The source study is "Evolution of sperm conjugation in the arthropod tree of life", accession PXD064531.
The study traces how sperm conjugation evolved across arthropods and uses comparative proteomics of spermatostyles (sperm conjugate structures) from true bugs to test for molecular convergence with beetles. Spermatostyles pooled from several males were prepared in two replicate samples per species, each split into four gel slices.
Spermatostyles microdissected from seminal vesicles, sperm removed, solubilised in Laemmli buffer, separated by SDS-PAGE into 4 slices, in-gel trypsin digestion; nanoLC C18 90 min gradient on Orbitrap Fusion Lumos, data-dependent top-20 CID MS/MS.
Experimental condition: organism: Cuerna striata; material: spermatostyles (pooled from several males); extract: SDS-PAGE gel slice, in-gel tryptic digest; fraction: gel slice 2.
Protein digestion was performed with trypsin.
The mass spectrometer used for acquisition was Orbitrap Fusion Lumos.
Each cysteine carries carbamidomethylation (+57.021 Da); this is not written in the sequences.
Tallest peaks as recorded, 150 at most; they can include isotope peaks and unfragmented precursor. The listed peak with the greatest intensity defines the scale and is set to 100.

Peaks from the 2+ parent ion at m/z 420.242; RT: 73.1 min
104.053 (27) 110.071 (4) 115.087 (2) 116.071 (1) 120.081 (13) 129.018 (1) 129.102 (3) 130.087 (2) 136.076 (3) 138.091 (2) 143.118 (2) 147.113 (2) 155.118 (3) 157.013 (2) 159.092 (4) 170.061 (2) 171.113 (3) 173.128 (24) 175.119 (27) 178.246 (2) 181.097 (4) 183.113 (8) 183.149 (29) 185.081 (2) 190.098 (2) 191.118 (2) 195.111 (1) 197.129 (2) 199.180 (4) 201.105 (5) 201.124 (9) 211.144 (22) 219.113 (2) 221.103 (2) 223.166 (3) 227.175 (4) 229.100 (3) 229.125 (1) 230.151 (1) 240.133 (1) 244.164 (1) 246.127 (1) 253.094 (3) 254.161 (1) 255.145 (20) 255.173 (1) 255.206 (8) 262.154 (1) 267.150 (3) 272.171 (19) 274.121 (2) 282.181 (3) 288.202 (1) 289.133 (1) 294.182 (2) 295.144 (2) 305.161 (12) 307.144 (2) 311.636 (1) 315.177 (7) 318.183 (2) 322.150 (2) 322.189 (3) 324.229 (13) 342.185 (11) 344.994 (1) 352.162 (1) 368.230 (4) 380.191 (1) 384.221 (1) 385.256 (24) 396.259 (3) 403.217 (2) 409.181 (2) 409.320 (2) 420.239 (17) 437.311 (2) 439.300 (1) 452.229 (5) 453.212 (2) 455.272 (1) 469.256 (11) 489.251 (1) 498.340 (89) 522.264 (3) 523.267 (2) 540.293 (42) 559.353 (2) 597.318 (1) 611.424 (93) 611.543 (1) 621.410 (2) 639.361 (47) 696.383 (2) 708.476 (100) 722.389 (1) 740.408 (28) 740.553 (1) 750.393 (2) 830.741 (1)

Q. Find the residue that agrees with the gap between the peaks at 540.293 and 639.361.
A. The two peaks differ by 99.068; this matches valine (V), residue mass 99.068.

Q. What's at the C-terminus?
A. Arginine, i.e. R.

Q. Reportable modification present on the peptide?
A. Nope.

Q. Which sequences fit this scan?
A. {"VTVAFFR": 0.99}

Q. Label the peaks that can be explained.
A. y1 = 175.119, y2 = 322.189, y3 = 469.256, y4 = 540.293, y5 = 639.361, y6 = 740.408, b2 = 201.124, y2-NH3 = 305.161, y3-NH3 = 452.229, b2-H2O = 183.113, b3-H2O = 282.181, a2 = 173.128, parent++ = 420.239, internal-VAF = 318.183, imm(F) = 120.081
Likely co-fragmented peptide: MPLIIPR, 2+, precursor 420.26. Ions: b2 = 229.100, y2 = 272.171, b3 = 342.185, y3 = 385.256, b4 = 455.272, y4 = 498.340, y5 = 611.424, y6 = 708.476